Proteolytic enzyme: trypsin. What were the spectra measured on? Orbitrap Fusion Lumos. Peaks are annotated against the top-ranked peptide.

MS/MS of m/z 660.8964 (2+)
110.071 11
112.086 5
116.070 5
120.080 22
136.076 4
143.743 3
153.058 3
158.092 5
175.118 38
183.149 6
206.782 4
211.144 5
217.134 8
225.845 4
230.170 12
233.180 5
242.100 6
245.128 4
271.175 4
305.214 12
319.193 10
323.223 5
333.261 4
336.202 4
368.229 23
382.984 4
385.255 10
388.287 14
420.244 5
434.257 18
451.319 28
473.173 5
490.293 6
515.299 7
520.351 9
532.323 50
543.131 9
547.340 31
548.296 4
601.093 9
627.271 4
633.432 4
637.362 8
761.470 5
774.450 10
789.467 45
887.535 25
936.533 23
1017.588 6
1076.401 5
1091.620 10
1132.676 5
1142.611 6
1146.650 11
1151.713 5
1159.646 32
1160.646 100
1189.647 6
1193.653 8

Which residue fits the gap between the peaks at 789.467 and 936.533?
The spacing comes out at 147.066. That corresponds to phenylalanine (F), residue mass 147.068.

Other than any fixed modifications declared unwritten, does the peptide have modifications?
Yes, it bears a TMTpro tag on the N-terminus.

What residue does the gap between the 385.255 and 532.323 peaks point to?
The gap is 147.068, which matches phenylalanine (F), residue mass 147.068.

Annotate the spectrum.
112.086 imm R-NH3, 120.080 imm F, 158.092 y1-NH3, 175.118 y1, 183.149 internal PI-CO, 211.144 internal PI, 217.134 internal FP-CO, 245.128 internal FP, 271.175 y2-NH3, 305.214 tag ion, 368.229 y3-NH3, 385.255 y3, 434.257 b1, 515.299 y4-NH3, 532.323 y4, 547.340 b2, 761.470 a4, 774.450 y6, 789.467 b4, 887.535 y7, 936.533 b5

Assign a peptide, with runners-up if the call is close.
  (tmtpro)-EILEFPIR [fairly confident, 95%]

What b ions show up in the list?
b1, b2, b4 and b5.

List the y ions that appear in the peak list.
y1, y3, y4, y6 and y7.